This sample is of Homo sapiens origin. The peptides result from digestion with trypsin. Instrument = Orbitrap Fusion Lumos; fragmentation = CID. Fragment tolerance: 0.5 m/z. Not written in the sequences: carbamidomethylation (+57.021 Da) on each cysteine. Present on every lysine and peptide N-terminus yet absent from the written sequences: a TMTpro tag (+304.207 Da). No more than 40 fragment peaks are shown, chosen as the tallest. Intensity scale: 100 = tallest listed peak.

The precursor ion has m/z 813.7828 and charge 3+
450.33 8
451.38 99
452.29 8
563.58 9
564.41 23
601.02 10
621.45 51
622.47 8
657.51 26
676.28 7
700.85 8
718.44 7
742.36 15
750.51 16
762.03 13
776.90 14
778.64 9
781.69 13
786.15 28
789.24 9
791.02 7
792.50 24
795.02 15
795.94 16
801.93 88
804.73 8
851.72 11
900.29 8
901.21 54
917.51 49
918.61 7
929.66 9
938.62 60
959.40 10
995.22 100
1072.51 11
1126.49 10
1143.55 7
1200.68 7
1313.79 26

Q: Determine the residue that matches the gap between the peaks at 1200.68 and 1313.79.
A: For a gap of 113.11, the match is leucine or isoleucine (L/I), with residue mass 113.08.

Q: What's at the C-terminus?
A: K, lysine.

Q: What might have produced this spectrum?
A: INGEAQPWLSTSTEGLK
Certainty: 0.99

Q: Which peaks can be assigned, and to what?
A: [(451.38, "y1 +K"), (564.41, "y2 +L"), (621.45, "y3 +G"), (750.51, "y4 +E"), (938.62, "y6 +ST"), (762.03, "y11^2+"), (718.44, "b4"), (917.51, "b6 +AQ"), (1200.68, "b8 +PW"), (601.02, "b8^2+"), (1313.79, "b9 +L"), (657.51, "b9^2+"), (700.85, "b10^2+ +S"), (795.02, "b12^2+ +TS"), (995.22, "b16^2+"), (742.36, "b11-18^2+"), (786.15, "b12-18^2+"), (901.21, "b14-18^2+"), (929.66, "b15-18^2+"), (452.29, "y1 isotope"), (622.47, "y3 isotope"), (918.61, "b6 isotope")]

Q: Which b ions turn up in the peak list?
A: b4, b6, b8, b9, b10, b12 and b16.

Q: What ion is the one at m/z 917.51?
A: m/z 917.51 corresponds to b6, i.e. the first 6 residues (INGEAQ), charge 1+.

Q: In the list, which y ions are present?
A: y1, y2, y3, y4, y6 and y11.